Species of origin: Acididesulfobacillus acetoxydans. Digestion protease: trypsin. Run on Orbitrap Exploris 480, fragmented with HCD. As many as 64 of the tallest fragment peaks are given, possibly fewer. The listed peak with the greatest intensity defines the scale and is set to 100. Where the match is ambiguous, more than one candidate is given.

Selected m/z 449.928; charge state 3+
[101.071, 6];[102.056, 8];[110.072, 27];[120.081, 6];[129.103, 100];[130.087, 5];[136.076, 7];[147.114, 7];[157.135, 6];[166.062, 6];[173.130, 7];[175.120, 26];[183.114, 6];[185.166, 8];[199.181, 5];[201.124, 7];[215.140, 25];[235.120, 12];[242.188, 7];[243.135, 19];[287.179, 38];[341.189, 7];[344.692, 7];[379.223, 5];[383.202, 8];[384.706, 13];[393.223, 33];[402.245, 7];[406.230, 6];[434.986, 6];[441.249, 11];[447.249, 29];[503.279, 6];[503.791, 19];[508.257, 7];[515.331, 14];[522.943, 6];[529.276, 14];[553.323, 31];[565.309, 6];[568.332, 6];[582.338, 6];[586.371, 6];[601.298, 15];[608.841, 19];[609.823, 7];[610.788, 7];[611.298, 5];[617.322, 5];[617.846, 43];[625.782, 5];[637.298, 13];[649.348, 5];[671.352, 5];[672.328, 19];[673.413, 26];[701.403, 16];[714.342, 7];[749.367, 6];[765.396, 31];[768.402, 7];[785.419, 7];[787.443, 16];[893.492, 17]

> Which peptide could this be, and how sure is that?
LEVLKKEDFAR
Certainty: confident, 99%

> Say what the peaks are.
{"imm. E": 102.056, "imm. F": 120.081, "y1": 175.120, "a2": 215.140, "b2": 243.135, "y6^2": 383.202, "y3": 393.223, "y7^2": 447.249, "y8^2": 503.791, "y4": 508.257, "y9^2": 553.323, "y10-H2O^2": 608.841, "y10^2": 617.846, "y5": 637.298, "y6": 765.396, "y7": 893.492}
Probable second peptide in the scan: INSALGLRG (2+), giving y4 402.245, y5 515.331, y6 586.371, y8 787.443